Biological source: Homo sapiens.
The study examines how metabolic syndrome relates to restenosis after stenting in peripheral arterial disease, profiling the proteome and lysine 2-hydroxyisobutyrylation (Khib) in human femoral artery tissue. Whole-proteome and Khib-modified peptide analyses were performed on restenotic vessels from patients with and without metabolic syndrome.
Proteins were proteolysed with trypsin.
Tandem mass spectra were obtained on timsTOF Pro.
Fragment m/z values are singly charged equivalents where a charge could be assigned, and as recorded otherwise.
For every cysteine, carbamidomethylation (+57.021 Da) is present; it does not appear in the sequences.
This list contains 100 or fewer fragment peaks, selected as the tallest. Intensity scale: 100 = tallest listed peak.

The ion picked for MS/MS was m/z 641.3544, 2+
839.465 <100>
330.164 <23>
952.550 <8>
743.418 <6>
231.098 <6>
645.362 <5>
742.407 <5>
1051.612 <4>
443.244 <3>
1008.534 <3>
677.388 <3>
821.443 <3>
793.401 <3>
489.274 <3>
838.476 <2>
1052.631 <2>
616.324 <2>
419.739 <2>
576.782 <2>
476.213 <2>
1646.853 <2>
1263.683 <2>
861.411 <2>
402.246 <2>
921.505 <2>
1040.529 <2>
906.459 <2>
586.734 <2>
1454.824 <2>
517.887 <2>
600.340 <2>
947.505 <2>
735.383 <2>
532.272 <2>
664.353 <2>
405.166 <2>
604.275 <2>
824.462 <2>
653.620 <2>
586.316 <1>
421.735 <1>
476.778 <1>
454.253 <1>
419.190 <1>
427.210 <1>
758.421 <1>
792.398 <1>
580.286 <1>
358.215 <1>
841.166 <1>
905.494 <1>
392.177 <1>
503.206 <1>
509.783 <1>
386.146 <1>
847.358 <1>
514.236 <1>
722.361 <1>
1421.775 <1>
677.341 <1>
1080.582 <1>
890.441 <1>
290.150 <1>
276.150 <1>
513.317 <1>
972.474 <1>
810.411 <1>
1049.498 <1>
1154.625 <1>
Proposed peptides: {"TEVIPPLIEN[Deamidated]R": 0.99}
PTMs: deamidation on N10 | Theoretical neutral mass: 1280.6976 Da | Precursor error: -2.6 ppm | Intensity explained: 63% | Cleavages seen: 8 of 10 | Protein: Apolipoprotein B-100 (APOB, P04114) | Protein's organism: Homo sapiens
Peak labels: {"y2": 290.150, "y3": 419.190, "y4": 532.272, "y5": 645.362, "y6": 742.407, "y7": 839.465, "y8": 952.550, "y8(2+)": 476.778, "y9": 1051.612, "b2": 231.098, "b3": 330.164, "b4": 443.244, "y7-H2O": 821.443}